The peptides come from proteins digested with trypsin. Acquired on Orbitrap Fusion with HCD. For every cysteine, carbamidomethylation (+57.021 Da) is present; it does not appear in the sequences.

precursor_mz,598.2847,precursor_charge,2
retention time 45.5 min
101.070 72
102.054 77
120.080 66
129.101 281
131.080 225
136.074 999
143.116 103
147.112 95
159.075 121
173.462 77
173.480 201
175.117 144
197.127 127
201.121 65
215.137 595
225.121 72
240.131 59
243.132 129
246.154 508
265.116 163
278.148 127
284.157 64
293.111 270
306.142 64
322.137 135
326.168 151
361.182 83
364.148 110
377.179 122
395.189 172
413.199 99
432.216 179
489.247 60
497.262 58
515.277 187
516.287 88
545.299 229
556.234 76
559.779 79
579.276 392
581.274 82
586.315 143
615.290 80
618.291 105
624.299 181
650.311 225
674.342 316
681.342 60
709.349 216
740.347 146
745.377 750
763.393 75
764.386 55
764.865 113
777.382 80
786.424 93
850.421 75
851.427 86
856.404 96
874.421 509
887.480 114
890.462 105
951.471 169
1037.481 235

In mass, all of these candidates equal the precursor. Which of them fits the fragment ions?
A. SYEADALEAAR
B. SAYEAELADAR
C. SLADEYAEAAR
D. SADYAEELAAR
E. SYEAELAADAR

Answer: B
Matched ions (b and y): 3 for A, 11 for B, 3 for C, 4 for D and 5 for E.

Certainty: 99%
Peak assignments: 175.117 = y1, 246.154 = y2, 361.182 = y3, 432.216 = y4, 545.299 = y5, 674.342 = y6, 745.377 = y7, 874.421 = y8, 1037.481 = y9, 159.075 = b2, 322.137 = b3, 856.404 = y8-H2O, 131.080 = a2, 215.137 = EL-CO internal, 225.121 = EL-H2O internal, 243.132 = EL internal, 265.116 = YE-CO internal, 293.111 = YE internal, 364.148 = AYE internal, 102.054 = imm E, 136.074 = imm Y